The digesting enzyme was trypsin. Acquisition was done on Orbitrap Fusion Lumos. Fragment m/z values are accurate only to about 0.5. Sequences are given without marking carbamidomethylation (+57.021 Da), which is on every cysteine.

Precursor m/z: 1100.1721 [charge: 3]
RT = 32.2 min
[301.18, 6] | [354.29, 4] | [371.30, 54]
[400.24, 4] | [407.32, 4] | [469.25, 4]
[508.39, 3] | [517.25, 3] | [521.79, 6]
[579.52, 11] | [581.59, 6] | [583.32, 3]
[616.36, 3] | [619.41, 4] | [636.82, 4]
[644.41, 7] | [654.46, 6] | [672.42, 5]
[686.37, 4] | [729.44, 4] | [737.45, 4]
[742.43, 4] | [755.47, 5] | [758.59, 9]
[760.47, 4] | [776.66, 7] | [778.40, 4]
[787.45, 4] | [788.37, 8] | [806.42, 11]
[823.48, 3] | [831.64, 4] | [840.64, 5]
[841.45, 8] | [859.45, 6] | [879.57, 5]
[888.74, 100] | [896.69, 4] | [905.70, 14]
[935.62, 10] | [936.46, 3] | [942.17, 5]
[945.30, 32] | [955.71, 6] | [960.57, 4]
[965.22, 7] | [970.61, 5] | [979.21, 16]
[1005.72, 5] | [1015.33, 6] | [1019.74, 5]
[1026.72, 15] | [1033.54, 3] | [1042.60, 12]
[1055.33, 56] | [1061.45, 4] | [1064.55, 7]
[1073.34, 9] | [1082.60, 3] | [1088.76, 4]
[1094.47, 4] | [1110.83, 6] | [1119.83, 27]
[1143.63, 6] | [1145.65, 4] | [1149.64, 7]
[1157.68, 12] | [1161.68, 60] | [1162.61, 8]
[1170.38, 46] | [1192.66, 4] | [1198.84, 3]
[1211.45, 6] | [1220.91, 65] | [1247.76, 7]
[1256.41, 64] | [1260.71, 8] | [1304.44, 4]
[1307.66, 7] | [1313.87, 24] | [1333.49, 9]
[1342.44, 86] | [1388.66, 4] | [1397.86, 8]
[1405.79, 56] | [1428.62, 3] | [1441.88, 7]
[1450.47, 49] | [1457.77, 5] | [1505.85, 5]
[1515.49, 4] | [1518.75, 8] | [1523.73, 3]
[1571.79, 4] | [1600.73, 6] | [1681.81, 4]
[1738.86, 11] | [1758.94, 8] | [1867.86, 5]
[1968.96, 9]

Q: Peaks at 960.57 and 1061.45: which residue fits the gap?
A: The spacing of 100.88 matches threonine (T), whose residue mass is 101.05.

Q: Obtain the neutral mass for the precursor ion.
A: 3297.494 Da; that is (m/z − 1.00728) times 3.

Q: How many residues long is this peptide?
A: It contains 32 residues.

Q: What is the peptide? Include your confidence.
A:
1) VGGGESEGDATTEGYLPYGSVDDRIETGDPVR [99%]

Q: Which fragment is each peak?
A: y3 371.30; y6 644.41; y9 1042.60; y10 1157.68; y10++ 579.52; y14++ 758.59; y16++ 888.74; y17++ 945.30; y18++ 1026.72; y19++ 1055.33; y20++ 1119.83; y21++ 1170.38; y22++ 1220.91; y23++ 1256.41; y24++ 1313.87; y25++ 1342.44; y27++ 1450.47; y30++ 1571.79; b5 400.24; b7 616.36; b9 788.37; b10 859.45; b11 960.57; b12 1061.45; b16 1523.73; y3-NH3 354.29; y7-H2O 755.47; b10-H2O 841.45; y25-H2O++ or y25-NH3++ 1333.49

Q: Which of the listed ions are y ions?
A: y3, y6, y9, y10, y14, y16, y17, y18, y19, y20, y21, y22, y23, y24, y25, y27 and y30.

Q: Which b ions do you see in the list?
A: b5, b7, b9, b10, b11, b12 and b16.

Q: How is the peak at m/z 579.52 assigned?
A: The annotation at m/z 579.52 is y10++, which stands for the last 10 residues (DRIETGDPVR), charge 2+.

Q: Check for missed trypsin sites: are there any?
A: The count is 1, after R24.